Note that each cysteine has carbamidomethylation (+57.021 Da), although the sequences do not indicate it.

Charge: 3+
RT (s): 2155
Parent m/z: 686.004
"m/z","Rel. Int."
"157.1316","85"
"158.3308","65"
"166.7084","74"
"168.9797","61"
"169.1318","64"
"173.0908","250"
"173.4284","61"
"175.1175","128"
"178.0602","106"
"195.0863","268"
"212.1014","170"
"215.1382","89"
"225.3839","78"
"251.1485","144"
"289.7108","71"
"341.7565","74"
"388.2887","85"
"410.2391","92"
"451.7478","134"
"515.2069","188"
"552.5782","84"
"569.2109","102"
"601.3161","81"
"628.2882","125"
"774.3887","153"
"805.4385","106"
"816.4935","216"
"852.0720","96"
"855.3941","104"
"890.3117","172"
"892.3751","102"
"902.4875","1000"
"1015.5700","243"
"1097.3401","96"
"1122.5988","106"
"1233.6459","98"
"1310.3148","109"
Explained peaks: 173.0908 = b2+, 388.2887 = y3+, 451.7478 = y8++, 515.2069 = int. PNTSD, 628.2882 = int. PNTSDI, 805.4385 = y7+, 892.3751 = b8-H2O+, 902.4875 = y8+, 1015.5700 = y9+, 1233.6459 = y11+
Likeliest peptide: TALENFM(ox)SMLPNTSDIKK (prob. 85%) / TALENFMSM(ox)LPNTSDIKK (prob. 5%)
Same sequence; the site is what is uncertain.
Theoretical neutral mass: 2055.0017 Da
Intensity explained: 44%
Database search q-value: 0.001
Protein: Uncharacterized protein (Fjoh_0504, A5FMM2)

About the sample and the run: This sample is of Flavobacterium johnsoniae UW101 origin. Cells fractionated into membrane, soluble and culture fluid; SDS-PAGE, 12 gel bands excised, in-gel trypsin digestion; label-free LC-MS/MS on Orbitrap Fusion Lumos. Sample details: strain: UW101; material: soluble fraction; extract: SDS-PAGE gel bands, trypsin digest. Digestion of the proteins employed trypsin. Instrument | Orbitrap Fusion Lumos.